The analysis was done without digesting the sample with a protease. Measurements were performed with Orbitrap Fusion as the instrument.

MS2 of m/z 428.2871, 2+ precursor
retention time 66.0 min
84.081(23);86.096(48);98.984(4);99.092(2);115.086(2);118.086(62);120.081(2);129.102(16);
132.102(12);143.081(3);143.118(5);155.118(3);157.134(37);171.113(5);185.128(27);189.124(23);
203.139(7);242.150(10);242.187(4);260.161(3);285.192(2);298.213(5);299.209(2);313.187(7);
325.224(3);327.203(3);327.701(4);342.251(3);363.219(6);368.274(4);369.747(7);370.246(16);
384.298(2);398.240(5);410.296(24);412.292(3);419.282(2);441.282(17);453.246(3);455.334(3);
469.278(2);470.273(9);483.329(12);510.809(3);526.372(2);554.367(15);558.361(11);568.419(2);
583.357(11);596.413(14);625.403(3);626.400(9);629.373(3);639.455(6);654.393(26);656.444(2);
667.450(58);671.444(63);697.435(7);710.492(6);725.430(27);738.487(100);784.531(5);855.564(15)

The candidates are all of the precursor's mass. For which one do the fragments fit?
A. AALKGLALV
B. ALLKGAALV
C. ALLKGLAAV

C
Matched b and y ions by option: 8 for A, 11 for B and 13 for C.

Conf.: 99%
Labelled peaks: imm K-NH3 = 84.081; imm L/I = 86.096; AA-CO internal = 115.086; y1 = 118.086; AA internal = 143.081; a2 = 157.134; y2-H2O = 171.113; b2 = 185.128; y2 = 189.124; y3-H2O = 242.150; LK internal = 242.187; y3 = 260.161; b3 = 298.213; LKG internal = 299.209; GLAA internal = 313.187; b7-H2O++ = 325.224; b8++ = 369.747; KGLA internal = 370.246; LLKG internal = 412.292; precursor-H2O++ = 419.282; a5 = 455.334; b5 = 483.329; y6 = 558.361; a6 = 568.419; b6 = 596.413; a7 = 639.455; b7 = 667.450; y7 = 671.444; a8 = 710.492; b8 = 738.487; y8 = 784.531; precursor = 855.564